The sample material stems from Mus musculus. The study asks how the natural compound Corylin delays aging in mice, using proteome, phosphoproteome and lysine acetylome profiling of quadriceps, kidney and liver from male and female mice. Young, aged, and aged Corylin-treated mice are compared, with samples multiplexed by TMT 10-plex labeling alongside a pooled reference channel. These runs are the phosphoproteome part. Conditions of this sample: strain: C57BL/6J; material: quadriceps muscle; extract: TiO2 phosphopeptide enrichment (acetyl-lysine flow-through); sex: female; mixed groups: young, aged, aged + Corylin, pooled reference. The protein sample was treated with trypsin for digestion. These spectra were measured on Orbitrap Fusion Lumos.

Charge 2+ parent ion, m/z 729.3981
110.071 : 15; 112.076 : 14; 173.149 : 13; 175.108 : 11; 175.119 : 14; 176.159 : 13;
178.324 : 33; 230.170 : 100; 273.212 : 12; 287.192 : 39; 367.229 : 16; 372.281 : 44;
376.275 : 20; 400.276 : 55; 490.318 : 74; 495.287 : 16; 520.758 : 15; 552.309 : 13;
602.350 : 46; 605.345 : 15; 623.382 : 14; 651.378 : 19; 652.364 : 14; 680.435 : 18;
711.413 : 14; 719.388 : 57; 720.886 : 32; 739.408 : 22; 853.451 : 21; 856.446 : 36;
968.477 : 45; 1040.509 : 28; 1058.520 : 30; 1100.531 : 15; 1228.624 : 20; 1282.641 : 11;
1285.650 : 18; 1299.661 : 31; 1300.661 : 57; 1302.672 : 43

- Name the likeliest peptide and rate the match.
  (tmt)-GIW(ox)HNDNK(tmt)
Probability correct: 0.90

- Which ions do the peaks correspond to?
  {"110.07": "imm H", "230.17": "cleaved tag", "287.19": "b1", "372.28": "a2", "376.28": "y1", "400.28": "b2", "490.32": "y2", "520.76": "y6-H2O++", "602.35": "b3", "605.35": "y3", "711.41": "a4", "719.39": "y4", "720.89": "precursor-NH3++", "739.41": "b4", "853.45": "b5", "856.45": "y5", "968.48": "b6", "1040.51": "y6-H2O", "1058.52": "y6"}

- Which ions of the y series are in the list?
  y1, y2, y3, y4, y5 and y6.